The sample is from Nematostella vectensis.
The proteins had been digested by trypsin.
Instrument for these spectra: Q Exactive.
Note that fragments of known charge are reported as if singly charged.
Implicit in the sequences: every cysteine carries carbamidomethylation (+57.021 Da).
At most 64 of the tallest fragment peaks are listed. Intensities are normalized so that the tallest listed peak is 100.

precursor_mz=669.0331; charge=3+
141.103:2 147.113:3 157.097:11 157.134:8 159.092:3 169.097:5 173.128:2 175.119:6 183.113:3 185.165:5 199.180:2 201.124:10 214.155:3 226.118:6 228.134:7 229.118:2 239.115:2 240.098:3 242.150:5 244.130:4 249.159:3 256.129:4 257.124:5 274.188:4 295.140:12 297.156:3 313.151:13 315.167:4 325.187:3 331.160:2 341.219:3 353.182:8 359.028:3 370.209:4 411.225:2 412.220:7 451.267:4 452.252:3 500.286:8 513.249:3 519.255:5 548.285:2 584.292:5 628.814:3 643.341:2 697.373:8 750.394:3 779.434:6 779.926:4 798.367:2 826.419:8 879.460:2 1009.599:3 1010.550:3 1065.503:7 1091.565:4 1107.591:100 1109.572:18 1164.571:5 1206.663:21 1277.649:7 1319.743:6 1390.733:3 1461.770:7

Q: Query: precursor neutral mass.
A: With 1.00728 as the proton mass, (m/z − 1.00728) × 3 = 2004.077 Da.

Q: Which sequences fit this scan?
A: [+43.0058]-ISSVQQIVPALELANSHR (90%)

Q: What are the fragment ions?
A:
141.103	internal PA-CO
157.097	b_1
169.097	internal PA
175.119	y_1
214.155	internal QI-CO
226.118	b_2-H2O
228.134	internal VQ
242.150	internal QI
244.130	b_2
257.124	internal QQ
297.156	internal SVQ-H2O
313.151	b_3-H2O
315.167	internal SVQ
331.160	b_3
341.219	internal QIV
370.209	internal QQI
411.225	internal PALE
412.220	b_4-H2O
513.249	y_4
584.292	y_5
697.373	y_6
779.434	y_14-H2O++
779.926	y_14-NH3++
826.419	y_7
1010.550	y_9
1107.591	y_10
1206.663	y_11
1319.743	y_12